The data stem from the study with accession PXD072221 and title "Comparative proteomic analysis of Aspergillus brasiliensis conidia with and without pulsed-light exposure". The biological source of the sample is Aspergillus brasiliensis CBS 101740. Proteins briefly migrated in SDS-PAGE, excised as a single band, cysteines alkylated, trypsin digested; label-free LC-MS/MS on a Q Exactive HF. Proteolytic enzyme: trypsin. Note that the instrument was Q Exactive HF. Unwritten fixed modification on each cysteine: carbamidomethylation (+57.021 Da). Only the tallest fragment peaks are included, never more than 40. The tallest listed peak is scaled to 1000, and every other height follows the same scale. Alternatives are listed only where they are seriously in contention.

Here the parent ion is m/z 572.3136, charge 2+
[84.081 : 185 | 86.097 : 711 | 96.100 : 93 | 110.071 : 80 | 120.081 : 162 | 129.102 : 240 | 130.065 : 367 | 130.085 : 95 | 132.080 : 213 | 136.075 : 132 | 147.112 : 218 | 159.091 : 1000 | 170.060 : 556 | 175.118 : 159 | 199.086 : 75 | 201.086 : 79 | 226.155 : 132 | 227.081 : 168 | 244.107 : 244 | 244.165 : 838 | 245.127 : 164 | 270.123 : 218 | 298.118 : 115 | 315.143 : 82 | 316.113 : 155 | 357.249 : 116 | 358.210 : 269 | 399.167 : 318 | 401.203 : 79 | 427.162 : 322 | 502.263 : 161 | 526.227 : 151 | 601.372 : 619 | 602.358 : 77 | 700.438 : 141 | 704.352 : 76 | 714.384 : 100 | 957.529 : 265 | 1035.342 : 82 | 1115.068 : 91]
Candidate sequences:
1) WGAEVPFLPK (0.99)
PTMs: none
Molecular formula: C57H82N12O13
Explained intensity: 59%
Bond coverage: 8 of 9
Protein: Mannose-6-phosphate isomerase (ASPBRDRAFT_127322, A0A1L9UHV0)
Taxon: Aspergillus brasiliensis
Observed mass: 1142.613 Da
Order not shown by the fragments: P6-F7
Fragment annotation:
immonium W: 159.091
y2: 244.165
immonium L/I: 86.097
y5: 601.372
internal PFL: 358.210
y9: 957.529
b2: 244.107
y1-H2O: 129.102
y1: 147.112
immonium K-NH3: 84.081
internal PF: 245.127
immonium F: 120.081
y6: 700.438
y2-H2O: 226.155
y3: 357.249
y1-NH3: 130.085
b3: 315.143
internal AE: 201.086